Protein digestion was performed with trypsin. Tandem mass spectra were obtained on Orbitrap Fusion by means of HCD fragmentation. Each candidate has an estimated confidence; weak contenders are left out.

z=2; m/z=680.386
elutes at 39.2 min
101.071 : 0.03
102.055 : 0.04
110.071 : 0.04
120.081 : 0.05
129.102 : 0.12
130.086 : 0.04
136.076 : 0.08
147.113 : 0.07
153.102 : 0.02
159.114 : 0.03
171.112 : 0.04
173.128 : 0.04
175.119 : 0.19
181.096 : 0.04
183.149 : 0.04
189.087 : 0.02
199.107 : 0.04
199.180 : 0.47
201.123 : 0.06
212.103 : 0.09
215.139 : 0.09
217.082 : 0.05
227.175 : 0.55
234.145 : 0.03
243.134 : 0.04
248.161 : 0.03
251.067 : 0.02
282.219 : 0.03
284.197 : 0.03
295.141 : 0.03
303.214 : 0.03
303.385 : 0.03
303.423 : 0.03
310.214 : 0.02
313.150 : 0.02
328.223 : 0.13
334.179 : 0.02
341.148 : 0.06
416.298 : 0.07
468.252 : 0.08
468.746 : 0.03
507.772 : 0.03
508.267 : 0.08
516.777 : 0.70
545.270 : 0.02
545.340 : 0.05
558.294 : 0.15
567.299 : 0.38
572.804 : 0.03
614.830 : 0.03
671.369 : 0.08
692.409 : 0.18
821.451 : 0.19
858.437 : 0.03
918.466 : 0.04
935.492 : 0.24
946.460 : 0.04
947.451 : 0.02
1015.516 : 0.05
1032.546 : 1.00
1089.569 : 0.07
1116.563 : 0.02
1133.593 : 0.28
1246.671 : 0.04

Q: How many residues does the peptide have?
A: Number of residues: 11.

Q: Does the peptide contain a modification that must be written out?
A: Modifications to report: none.

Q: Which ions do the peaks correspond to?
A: 175.119: y1 | 303.214: y2 | 416.298: y3 | 545.340: y4 | 692.409: y5 | 821.451: y6 | 935.492: y7 | 468.252: y7^2+ | 1032.546: y8 | 516.777: y8^2+ | 1133.593: y9 | 567.299: y9^2+ | 1246.671: y10 | 227.175: b2 | 328.223: b3 | 918.466: y7-NH3 | 1015.516: y8-NH3 | 507.772: y8-H2O^2+ | 508.267: y8-NH3^2+ | 1116.563: y9-NH3 | 558.294: y9-H2O^2+ | 310.214: b3-H2O | 199.180: a2 | 171.112: int. TP-CO | 181.096: int. TP-H2O | 199.107: int. TP | 212.103: int. PN | 215.139: int. LT | 243.134: int. EI | 295.141: int. TPN-H2O | 313.150: int. TPN | 341.148: int. PNE | 102.055: immonium E | 120.081: immonium F

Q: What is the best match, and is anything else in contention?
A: LLTPNEFEIKR
Confidence in the match: near certain, 99%

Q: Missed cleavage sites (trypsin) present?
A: 1, on the C-terminal side of K10.

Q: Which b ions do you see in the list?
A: b2 and b3.